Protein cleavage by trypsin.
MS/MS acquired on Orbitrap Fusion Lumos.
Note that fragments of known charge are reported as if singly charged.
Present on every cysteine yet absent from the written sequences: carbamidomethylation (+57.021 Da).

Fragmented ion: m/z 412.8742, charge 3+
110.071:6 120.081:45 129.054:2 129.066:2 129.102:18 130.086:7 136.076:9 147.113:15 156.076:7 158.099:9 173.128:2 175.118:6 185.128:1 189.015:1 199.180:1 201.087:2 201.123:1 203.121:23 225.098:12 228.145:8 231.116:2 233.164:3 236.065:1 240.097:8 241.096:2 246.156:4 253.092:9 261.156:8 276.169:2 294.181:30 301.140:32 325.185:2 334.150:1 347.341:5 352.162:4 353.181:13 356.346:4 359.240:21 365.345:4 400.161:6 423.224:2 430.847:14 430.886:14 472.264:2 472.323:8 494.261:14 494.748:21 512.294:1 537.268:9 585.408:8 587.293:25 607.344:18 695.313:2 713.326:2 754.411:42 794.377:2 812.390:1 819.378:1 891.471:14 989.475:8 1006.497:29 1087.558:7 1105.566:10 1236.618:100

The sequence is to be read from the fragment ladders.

A precursor at m/z 412.8742 with charge 3+ means a neutral mass of 1235.601 Da.

Reading the y ions from the C-terminus, with water plus a proton (19.018) as the start:
y1 147.113: +128.095 = K
y2 294.181: +147.068 = F
y3 423.224: +129.043 = E
y4 494.261: +71.037 = A
y5 607.344: +113.083 = L/I
y6 754.411: +147.067 = F
y7 891.471: +137.060 = H
y8 1006.497: +115.026 = maybe D
y9 1105.566: +99.069 = V
From: last y ion; to: whole peptide (MH+); difference: 131.04 = M

The steps fix MV[gap 115.026]HFLAEFK, where a mass stands for residues that they leave open. L = Leu or Ile.

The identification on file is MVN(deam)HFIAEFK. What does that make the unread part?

Gap 115.026 -> N(deam) (115.027)
Peptide mass: 1235.601 Da (calculated).

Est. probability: 0.99
Ions assigned:
110.071: Imm-H
120.081: Imm-F
129.102: y1-H2O
130.086: y1-NH3
147.113: y1
185.128: IA internal
201.087: AE internal
203.121: a2
225.098: N(deam)H-CO internal
231.116: b2
253.092: N(deam)H internal
276.169: y2-H2O
294.181: y2
352.162: VN(deam)H internal
400.161: N(deam)HF internal
423.224: y3
494.261: y4
494.748: y8-H2O++
607.344: y5
754.411: y6
891.471: y7
989.475: y8-NH3
1006.497: y8
1087.558: y9-H2O
1105.566: y9